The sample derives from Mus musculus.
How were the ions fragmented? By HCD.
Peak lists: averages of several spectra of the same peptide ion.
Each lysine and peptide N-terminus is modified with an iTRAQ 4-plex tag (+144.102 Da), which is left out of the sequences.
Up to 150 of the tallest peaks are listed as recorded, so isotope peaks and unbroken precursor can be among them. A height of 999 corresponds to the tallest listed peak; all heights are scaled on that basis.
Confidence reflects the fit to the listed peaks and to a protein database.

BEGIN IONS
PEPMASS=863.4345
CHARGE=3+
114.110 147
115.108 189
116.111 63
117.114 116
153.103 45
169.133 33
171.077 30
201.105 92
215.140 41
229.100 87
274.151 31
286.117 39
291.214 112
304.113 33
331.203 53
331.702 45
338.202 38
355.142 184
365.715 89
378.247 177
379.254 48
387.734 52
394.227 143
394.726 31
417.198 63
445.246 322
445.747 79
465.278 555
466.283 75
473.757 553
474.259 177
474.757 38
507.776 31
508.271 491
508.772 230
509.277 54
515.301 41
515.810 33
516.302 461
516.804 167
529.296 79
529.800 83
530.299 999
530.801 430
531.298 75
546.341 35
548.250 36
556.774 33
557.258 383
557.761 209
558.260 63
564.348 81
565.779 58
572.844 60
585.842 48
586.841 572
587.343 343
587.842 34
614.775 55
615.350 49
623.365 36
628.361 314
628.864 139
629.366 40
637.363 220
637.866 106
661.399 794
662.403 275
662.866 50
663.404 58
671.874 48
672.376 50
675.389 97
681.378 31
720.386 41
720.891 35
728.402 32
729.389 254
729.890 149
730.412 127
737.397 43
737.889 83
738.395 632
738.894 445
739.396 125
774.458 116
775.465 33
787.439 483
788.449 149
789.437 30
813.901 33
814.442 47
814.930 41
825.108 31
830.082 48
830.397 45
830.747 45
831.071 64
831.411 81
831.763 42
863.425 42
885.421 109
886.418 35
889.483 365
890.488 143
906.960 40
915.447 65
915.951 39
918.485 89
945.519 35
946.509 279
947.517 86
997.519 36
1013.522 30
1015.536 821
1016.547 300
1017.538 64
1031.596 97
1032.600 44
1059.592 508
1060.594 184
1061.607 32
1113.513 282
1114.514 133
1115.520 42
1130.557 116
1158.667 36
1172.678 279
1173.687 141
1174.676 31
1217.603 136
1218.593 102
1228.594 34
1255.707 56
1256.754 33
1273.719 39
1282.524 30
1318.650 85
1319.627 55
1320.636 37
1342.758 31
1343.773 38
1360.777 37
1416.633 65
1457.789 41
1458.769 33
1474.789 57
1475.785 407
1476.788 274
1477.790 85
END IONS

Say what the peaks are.
291.21 is y1 +K, 378.25 is y2 +S, 465.28 is y3 +S, 564.35 is y4 +V, 661.40 is y5 +P, 331.20 is y5^2, 885.42 is y7 +GS[Phospho], 1113.51 is y9 +PM, 557.26 is y9^2, 614.78 is y10^2 +D, 1416.63 is y12 +TS, 274.15 is b1 +E, 546.34 is b2 +K, 675.39 is b3 +E, 338.20 is b3^2, 774.46 is b4 +V, 387.73 is b4^2, 889.48 is b5 +D, 445.25 is b5^2, 946.51 is b6 +G, 473.76 is b6^2, 1059.59 is b7 +L, 530.30 is b7^2, 1172.68 is b8 +L, 586.84 is b8^2, 1273.72 is b9 +T, 637.36 is b9^2, 1475.79 is b11 +SD, 738.40 is b11^2, 730.41 is y6-98, 365.72 is y6-98^2, 787.44 is y7-98, 394.23 is y7-98^2, 918.49 is y8-98, 1015.54 is y9-98, 508.27 is y9-98^2, 548.25 is y9-18^2, 1130.56 is y10-98, 565.78 is y10-98^2, 1217.60 is y11-98, 1318.65 is y12-98, 1255.71 is b9-18, 628.36 is b9-18^2, 1342.76 is b10-18, 671.87 is b10-18^2, 672.38 is b10-17^2, 1457.79 is b11-18, 1458.77 is b11-17, 729.39 is b11-18^2, 1013.52 is b17-98^2, 1031.60 is a7, 863.43 is precursor^3, 201.11 is int(PM-28), 215.14 is int(LT), 229.10 is int(PM), 286.12 is int(PMG), 304.11 is int(TSD), 417.20 is int(LTSD), 114.11 is reporter, 115.11 is reporter, 116.11 is reporter, 117.11 is reporter, 331.70 is y5^2 isotope, 379.25 is y2 isotope, 394.73 is y7-98^2 isotope, 445.75 is b5^2 isotope, 466.28 is y3 isotope, 474.26 is b6^2 isotope, 474.76 is b6^2 2nd isotope, 508.77 is y9-98^2 isotope, 509.28 is y9-98^2 2nd isotope, 530.80 is b7^2 isotope, 531.30 is b7^2 2nd isotope, 557.76 is y9^2 isotope, 558.26 is y9^2 2nd isotope, 587.34 is b8^2 isotope, 587.84 is b8^2 2nd isotope, 628.86 is b9-18^2 isotope, 629.37 is b9-18^2 2nd isotope, 637.87 is b9^2 isotope, 662.40 is y5 isotope, 663.40 is y5 2nd isotope, 729.89 is b11-18^2 isotope, 738.89 is b11^2 isotope, 739.40 is b11^2 2nd isotope, 775.47 is b4 isotope, 788.45 is y7-98 isotope, 886.42 is y7 isotope, 890.49 is b5 isotope, 947.52 is b6 isotope, 1016.55 is y9-98 isotope, 1017.54 is y9-98 2nd isotope, 1032.60 is a7 isotope, 1060.59 is b7 isotope, 1061.61 is b7 2nd isotope, 1114.51 is y9 isotope, 1115.52 is y9 2nd isotope, 1173.69 is b8 isotope, 1174.68 is b8 2nd isotope, 1218.59 is y11-98 isotope, 1343.77 is b10-18 isotope, 1476.79 is b11 isotope, 1477.79 is b11 2nd isotope

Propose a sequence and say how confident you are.
EKEVDGLLTSDPMGS[Phospho]PVSSK
Probability: 0.99
Other candidates: n/a

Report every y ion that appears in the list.
y1, y2, y3, y4, y5, y7, y9, y10 and y12.

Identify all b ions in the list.
b1, b2, b3, b4, b5, b6, b7, b8, b9 and b11.